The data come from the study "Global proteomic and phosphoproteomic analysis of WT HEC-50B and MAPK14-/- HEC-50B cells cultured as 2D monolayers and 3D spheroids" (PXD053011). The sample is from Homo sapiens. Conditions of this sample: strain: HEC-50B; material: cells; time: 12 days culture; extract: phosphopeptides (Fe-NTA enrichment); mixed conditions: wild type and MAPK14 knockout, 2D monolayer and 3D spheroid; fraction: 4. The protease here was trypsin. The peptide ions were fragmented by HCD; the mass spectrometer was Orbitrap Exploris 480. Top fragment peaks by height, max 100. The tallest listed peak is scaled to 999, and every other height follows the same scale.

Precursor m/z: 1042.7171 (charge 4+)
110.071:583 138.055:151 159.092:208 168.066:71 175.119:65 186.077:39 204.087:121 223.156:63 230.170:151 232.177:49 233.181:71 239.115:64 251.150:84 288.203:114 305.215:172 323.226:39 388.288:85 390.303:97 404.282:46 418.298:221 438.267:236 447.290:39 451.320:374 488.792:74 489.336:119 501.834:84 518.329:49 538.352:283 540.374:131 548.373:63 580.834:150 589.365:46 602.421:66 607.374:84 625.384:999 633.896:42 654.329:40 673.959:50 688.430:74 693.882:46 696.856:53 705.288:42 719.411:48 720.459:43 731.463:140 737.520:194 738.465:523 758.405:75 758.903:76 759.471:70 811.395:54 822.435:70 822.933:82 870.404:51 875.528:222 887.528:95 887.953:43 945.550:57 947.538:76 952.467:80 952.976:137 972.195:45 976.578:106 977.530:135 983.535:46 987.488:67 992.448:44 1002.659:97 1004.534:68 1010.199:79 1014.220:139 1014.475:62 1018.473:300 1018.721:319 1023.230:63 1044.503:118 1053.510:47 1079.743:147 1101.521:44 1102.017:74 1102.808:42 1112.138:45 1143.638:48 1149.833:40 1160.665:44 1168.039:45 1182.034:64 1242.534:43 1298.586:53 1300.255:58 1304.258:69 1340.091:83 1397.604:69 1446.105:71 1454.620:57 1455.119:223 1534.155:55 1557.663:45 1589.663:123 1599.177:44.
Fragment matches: 110.071 imm. H; 159.092 imm. W; 223.156 internal HL-CO; 239.115 internal TH; 251.150 internal HL; 305.215 tag ion; 390.303 a1; 418.298 b1; 438.267 y5^2; 451.320 y1; 488.792 y6^2; 489.336 b2; 538.352 y2; 580.834 b8^2; 602.421 b3; 607.374 y3-H2O; 625.384 y3; 693.882 b10^2; 696.856 y9^2; 720.459 y4-H2O; 731.463 b4; 738.465 y4; 758.405 b11^2; 758.903 b11^2 M+1; 811.395 y12^2; 822.435 b12^2; 822.933 b12^2 M+1; 875.528 y5; 887.953 b13^2; 947.538 b6; 952.467 b14^2; 952.976 b14^2 M+1; 976.578 y6; 1044.503 b16-H3PO4^2; 1101.521 b17-H3PO4^2; 1102.017 b17-H3PO4^2 M+1; 1143.638 b8-NH3; 1160.665 b8; 1454.620 b24-H3PO4^2
What it could be:
1. [+304.2071]-IALESEGRPEEQMES[+79.9663]DNC[+57.0215]SGGDDDWTHLSSK[+304.2071] (80%)
2. [+304.2071]-IALESEGRPEEQMESDNC[+57.0215]S[+79.9663]GGDDDWTHLSSK[+304.2071] (20%)
These differ only in where the modification sits.
Protein's organism: Homo sapiens
Neutral mass: 4166.839 Da